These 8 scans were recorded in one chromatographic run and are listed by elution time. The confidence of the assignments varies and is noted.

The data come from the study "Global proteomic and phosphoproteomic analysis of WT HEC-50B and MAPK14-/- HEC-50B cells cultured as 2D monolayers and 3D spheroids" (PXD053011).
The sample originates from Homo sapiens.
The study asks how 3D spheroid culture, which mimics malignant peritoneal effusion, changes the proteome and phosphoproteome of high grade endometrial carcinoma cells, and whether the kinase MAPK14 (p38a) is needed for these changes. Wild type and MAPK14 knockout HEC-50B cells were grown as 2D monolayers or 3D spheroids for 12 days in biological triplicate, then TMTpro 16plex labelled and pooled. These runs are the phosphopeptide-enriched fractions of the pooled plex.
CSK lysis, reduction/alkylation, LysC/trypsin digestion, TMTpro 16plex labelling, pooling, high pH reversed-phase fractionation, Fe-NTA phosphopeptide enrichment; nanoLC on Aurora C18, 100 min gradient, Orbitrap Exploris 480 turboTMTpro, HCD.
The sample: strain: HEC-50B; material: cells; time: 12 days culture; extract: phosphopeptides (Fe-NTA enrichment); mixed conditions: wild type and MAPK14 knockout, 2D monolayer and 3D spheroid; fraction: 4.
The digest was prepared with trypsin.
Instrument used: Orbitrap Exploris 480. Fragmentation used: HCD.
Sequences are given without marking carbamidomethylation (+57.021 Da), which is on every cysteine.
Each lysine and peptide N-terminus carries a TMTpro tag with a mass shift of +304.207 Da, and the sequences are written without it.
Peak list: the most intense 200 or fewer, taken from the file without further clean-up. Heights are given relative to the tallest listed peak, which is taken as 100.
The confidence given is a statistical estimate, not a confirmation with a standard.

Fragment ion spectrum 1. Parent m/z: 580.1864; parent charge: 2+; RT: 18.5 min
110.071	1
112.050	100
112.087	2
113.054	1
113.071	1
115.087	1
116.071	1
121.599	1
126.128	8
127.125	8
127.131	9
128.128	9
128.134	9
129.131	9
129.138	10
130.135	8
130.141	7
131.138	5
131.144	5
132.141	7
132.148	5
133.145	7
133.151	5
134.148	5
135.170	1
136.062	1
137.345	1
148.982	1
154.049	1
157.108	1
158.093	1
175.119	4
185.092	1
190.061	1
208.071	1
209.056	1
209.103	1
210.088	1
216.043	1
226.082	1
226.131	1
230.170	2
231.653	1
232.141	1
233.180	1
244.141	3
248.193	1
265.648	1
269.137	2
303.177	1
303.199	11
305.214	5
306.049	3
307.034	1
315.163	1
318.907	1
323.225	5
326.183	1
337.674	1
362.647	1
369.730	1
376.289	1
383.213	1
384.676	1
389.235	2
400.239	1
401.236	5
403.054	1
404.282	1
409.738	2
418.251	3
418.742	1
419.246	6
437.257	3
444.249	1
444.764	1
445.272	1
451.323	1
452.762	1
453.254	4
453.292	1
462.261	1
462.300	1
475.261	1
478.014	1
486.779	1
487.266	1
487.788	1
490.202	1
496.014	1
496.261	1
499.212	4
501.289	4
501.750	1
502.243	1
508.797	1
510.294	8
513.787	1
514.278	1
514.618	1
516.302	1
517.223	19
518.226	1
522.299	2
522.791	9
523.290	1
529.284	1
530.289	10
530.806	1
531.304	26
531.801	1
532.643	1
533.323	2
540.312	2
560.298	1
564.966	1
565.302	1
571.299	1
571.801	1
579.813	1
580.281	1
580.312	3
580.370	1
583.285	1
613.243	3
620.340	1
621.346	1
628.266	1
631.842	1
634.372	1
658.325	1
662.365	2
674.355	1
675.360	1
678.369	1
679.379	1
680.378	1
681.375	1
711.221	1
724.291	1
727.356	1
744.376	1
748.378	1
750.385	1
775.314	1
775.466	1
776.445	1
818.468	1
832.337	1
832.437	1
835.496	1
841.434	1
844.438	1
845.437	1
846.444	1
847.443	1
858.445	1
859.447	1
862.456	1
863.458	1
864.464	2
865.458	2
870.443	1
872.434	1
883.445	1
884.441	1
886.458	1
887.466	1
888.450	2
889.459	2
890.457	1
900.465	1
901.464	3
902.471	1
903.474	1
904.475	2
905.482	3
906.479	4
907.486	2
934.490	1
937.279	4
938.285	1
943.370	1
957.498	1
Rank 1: unknown

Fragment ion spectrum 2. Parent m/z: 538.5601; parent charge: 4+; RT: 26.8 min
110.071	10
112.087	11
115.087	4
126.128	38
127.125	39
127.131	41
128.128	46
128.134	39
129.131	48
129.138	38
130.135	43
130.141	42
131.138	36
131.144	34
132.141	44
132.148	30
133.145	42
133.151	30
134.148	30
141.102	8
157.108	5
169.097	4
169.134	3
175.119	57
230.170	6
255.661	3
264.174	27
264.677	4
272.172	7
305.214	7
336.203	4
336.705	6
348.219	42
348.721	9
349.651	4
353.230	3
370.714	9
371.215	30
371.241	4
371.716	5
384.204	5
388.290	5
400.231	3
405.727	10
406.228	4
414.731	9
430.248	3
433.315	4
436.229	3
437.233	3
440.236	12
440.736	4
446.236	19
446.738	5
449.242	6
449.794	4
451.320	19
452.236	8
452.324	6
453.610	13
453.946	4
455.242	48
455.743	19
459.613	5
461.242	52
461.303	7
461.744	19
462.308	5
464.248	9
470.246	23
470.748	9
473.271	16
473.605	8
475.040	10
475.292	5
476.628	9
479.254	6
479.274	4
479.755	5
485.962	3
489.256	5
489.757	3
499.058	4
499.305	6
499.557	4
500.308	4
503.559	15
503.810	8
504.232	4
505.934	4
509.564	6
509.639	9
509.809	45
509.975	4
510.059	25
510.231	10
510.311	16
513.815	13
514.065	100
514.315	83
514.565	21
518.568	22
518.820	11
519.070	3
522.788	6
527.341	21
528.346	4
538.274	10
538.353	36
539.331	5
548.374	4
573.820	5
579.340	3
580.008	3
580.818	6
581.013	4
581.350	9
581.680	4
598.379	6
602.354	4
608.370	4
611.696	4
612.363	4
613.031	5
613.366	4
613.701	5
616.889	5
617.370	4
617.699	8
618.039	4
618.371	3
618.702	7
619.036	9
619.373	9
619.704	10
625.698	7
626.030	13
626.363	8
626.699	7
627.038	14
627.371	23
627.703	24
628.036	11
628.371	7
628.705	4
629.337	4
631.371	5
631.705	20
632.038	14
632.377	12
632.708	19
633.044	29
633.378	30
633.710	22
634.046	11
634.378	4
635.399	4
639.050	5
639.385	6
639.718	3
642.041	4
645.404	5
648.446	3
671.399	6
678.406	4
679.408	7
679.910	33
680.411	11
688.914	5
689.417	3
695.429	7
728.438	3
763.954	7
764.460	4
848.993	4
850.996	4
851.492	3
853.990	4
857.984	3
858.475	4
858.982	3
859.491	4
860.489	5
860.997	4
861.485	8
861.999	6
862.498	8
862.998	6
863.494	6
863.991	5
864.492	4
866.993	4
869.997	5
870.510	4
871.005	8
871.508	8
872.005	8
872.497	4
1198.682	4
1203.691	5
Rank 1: RKPNAGGS(ph)PAPVRR (0.95)
Mods: phosphorylation on S8
Elemental formula: C77[13C]14H158N27[15N]4O26P
Precursor mass error: +1.4 ppm
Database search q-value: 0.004
From protein: MAP7 domain-containing protein 1 (MAP7D1, Q3KQU3)
Organism: Homo sapiens
Fragment ions: immonium R-NH3 112.087, tag reporter 126.128, tag reporter 127.125, tag reporter 127.131, tag reporter 128.128, tag reporter 128.134, tag reporter 129.131, tag reporter 129.138, tag reporter 130.135, tag reporter 130.141, tag reporter 131.138, tag reporter 131.144, tag reporter 132.141, tag reporter 132.148, tag reporter 133.145, tag reporter 133.151, tag reporter 134.148, y1-H2O 157.108, y1 175.119, y4-NH3²⁺ 255.661, y4²⁺ 264.174, y4²⁺ 13C 264.677, cleaved tag 305.214, y6²⁺ 348.219, y6²⁺ 13C 348.721, internal PVR 353.230, precursor-H3PO4⁴⁺ 514.065, precursor-H3PO4⁴⁺ 13C 514.315, precursor-H3PO4⁴⁺ 13C2 514.565, y4 527.341, y4 13C 528.346, y12-H3PO4²⁺ 580.818, y5-NH3 581.350, y5 598.379, b6²⁺ 616.889, b7²⁺ 645.404, y6-NH3 678.406, b8-H3PO4²⁺ 679.910, b8-H3PO4²⁺ 13C 680.411, y6 695.429, b9-H3PO4²⁺ 728.438, b10-H3PO4²⁺ 763.954, b10-H3PO4²⁺ 13C 764.460

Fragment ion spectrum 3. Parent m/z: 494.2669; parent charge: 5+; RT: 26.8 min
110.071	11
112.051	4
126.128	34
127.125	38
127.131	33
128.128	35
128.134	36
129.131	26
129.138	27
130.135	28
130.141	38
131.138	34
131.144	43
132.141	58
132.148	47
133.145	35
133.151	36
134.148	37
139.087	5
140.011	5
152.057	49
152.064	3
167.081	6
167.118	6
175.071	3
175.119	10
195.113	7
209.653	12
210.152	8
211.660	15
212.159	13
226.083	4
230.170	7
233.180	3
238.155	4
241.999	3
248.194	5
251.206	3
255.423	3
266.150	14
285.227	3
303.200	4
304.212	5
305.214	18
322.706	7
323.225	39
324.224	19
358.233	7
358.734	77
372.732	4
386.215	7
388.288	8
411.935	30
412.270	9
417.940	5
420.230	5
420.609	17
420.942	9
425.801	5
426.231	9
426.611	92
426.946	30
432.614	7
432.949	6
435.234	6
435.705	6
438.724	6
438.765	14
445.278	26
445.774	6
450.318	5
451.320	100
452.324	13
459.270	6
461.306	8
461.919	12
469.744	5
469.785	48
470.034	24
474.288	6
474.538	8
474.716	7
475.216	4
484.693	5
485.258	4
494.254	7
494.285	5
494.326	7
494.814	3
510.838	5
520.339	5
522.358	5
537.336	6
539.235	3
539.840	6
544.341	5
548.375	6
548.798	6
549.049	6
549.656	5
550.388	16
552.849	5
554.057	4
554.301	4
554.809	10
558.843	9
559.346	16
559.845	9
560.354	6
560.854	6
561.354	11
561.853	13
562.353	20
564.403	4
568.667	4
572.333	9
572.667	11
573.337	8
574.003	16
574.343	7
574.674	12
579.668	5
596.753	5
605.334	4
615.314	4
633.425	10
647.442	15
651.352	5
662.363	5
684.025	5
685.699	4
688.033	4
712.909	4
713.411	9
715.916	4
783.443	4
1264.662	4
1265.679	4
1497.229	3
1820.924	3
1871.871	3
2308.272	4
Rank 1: unknown

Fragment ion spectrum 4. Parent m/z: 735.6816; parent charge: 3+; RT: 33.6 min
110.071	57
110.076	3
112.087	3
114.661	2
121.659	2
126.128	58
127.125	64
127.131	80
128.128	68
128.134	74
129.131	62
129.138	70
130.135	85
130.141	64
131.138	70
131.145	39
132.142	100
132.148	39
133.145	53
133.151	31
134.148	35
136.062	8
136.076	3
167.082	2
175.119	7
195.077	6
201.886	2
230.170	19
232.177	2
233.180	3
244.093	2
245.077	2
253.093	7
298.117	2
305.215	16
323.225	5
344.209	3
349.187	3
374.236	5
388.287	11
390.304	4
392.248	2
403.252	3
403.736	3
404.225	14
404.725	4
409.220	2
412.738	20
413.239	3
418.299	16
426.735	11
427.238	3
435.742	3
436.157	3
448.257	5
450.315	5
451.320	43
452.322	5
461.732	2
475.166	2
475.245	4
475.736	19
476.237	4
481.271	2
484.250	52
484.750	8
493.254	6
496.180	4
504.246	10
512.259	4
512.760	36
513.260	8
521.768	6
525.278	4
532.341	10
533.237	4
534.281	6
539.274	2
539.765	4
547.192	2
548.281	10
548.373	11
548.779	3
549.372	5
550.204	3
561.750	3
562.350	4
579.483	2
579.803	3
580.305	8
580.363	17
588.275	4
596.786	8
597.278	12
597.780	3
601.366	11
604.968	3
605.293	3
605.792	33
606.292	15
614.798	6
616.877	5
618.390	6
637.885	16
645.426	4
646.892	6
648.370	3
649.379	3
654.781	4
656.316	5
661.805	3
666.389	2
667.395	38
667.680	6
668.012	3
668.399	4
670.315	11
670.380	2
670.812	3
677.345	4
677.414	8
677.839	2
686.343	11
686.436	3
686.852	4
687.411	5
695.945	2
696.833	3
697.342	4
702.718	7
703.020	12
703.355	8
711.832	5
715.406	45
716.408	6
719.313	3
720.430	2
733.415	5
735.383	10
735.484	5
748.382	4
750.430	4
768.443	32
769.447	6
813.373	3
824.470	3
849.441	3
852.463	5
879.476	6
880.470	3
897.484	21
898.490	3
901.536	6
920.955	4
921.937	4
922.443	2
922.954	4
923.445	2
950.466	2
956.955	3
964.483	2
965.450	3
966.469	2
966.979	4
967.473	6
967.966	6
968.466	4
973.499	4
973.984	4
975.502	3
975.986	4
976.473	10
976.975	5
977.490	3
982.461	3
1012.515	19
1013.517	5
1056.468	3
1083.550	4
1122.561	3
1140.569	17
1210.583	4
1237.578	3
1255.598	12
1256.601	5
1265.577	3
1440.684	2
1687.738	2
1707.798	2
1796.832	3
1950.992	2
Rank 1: no reliable match

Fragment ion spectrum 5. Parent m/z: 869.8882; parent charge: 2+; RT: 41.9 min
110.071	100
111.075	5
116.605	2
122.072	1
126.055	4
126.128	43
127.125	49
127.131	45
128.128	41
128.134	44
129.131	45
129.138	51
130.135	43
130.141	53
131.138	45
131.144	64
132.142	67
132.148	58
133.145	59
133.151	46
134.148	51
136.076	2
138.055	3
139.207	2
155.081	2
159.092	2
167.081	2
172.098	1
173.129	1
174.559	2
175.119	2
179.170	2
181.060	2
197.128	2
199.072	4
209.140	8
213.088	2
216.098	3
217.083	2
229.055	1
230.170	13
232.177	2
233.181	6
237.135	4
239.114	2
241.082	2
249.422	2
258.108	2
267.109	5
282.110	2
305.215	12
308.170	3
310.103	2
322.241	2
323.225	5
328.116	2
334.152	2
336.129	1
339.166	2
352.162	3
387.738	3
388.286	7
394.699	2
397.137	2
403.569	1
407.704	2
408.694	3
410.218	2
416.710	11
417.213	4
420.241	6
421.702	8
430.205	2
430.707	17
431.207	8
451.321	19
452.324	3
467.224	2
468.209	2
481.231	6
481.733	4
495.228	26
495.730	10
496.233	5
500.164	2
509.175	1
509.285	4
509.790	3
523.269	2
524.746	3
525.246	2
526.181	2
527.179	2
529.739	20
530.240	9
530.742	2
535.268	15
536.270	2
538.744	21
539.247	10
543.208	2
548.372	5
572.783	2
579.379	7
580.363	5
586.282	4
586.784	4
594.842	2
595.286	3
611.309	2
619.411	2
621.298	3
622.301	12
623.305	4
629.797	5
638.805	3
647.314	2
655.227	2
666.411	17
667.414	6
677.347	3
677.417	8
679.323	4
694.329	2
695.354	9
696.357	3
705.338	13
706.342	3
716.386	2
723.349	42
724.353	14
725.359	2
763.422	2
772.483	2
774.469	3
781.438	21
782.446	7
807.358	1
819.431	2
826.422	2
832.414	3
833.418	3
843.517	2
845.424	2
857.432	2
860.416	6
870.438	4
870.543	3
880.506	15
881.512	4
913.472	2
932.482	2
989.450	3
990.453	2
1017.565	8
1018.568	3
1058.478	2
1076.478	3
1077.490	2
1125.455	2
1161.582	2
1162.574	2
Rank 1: no reliable match

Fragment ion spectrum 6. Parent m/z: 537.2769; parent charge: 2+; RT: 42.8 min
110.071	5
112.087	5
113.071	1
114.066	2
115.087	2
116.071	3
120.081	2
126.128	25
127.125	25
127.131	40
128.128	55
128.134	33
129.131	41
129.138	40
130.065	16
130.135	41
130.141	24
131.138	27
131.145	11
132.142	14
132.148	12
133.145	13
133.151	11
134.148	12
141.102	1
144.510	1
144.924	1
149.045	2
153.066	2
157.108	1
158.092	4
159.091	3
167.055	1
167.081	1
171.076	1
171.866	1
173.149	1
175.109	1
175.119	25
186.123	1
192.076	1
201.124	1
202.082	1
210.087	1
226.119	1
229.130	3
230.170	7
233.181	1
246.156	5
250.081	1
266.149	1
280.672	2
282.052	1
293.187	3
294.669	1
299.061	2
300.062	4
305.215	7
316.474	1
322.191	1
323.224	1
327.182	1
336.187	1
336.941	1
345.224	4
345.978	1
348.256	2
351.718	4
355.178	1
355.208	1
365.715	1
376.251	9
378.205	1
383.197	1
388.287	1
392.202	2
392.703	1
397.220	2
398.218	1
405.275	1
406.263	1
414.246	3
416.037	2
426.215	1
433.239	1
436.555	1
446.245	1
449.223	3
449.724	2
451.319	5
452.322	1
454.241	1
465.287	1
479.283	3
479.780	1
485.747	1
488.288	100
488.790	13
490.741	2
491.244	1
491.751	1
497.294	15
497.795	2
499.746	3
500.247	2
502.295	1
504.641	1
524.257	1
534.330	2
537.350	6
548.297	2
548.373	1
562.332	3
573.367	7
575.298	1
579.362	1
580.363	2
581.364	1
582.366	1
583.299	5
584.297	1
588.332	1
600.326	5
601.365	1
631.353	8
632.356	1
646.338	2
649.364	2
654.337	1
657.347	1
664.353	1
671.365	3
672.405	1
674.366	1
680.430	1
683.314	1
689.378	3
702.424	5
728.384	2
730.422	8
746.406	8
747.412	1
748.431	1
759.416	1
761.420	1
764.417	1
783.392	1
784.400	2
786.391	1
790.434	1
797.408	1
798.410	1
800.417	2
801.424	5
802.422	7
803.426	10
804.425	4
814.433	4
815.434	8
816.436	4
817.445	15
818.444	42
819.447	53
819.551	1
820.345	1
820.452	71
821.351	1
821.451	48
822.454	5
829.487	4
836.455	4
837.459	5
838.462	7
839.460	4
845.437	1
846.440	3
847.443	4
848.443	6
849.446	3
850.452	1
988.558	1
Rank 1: unassigned

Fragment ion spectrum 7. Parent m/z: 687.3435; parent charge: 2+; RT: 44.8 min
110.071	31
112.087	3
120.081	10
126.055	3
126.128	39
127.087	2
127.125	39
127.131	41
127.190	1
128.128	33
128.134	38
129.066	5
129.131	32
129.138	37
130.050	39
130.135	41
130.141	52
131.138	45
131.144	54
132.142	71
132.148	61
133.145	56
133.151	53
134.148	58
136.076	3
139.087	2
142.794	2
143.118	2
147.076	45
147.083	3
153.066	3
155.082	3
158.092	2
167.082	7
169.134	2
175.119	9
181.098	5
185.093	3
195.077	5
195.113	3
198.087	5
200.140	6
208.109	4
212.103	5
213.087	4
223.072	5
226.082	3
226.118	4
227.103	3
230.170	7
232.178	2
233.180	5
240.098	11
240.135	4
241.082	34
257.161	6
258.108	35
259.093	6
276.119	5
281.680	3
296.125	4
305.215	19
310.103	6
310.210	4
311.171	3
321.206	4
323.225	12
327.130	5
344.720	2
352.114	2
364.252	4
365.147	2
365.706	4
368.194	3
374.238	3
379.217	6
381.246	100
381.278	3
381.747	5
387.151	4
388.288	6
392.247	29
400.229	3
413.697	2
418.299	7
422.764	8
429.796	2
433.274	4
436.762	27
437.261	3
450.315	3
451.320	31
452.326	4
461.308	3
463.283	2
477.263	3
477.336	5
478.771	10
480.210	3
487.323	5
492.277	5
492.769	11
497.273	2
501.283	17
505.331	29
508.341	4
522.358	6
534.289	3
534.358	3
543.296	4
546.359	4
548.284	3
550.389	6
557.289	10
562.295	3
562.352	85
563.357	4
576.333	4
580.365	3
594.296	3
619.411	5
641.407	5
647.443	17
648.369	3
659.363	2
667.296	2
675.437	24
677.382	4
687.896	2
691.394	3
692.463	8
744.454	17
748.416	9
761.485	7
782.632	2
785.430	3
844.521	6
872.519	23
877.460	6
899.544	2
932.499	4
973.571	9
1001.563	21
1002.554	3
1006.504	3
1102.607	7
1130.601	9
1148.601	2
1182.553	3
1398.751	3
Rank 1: no confident match

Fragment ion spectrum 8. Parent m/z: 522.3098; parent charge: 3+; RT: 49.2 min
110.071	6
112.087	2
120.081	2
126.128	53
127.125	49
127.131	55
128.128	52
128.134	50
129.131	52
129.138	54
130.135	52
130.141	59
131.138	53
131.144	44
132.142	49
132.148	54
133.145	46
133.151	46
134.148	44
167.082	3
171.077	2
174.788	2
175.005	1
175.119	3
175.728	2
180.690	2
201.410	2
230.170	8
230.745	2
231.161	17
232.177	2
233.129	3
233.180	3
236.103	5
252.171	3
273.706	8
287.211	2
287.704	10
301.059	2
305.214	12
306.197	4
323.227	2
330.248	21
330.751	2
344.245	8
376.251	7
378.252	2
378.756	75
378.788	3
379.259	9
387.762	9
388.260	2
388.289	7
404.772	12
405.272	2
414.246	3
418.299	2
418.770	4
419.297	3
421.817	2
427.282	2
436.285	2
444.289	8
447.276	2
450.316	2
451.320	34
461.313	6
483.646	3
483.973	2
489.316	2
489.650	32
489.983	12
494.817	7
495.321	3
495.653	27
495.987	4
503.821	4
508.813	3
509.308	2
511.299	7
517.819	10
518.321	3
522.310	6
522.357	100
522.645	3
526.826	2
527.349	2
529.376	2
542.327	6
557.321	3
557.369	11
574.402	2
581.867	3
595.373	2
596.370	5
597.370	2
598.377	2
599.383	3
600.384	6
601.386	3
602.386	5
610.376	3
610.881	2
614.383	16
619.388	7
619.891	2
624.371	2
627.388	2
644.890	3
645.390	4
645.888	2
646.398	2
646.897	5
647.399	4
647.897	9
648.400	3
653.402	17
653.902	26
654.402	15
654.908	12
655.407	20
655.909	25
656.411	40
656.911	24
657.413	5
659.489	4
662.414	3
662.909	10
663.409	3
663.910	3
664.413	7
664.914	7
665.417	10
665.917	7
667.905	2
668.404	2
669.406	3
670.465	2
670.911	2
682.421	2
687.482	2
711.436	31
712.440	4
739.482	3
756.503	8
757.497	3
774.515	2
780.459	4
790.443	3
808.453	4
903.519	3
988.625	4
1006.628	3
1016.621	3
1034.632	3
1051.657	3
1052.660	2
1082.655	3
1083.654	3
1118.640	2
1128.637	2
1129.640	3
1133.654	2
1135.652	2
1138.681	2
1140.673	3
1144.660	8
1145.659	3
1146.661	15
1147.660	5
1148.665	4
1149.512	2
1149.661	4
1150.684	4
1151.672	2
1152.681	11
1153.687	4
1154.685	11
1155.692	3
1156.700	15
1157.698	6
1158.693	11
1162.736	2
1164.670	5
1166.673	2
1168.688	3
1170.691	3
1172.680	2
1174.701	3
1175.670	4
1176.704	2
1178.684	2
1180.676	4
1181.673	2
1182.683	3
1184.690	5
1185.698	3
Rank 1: RLIS(ph)PYK (0.30); else another sequence or form (0.70)
Fragment ions: immonium R-NH3 112.087, tag reporter 126.128, tag reporter 127.125, tag reporter 127.131, tag reporter 128.128, tag reporter 128.134, tag reporter 129.131, tag reporter 129.138, tag reporter 130.135, tag reporter 130.141, tag reporter 131.138, tag reporter 131.144, tag reporter 132.142, tag reporter 132.148, tag reporter 133.145, tag reporter 133.151, tag reporter 134.148, b1²⁺ 231.161, b2²⁺ 287.704, cleaved tag 305.214, b3²⁺ 344.245, b4-H3PO4²⁺ 378.756, b4-H3PO4²⁺ 13C 379.259, b5-H3PO4²⁺ 427.282, y5-H3PO4²⁺ 447.276, y1 451.320, b1 461.313, precursor-H3PO4³⁺ 489.650, precursor-H3PO4³⁺ 13C 489.983, y6-H3PO4²⁺ 503.821, b6-H3PO4²⁺ 508.813, precursor³⁺ 522.310, precursor³⁺ 13C 522.645, b2-NH3 557.369, b2 574.402, y2-H2O 596.370, y2-H2O 13C 597.370, y2 614.383, a3 659.489, b3 687.482, y3 711.436, y3 13C 712.440, b4-H3PO4 756.503, y4-H3PO4 780.459, y6-H3PO4 1006.628, b6-H3PO4 1016.621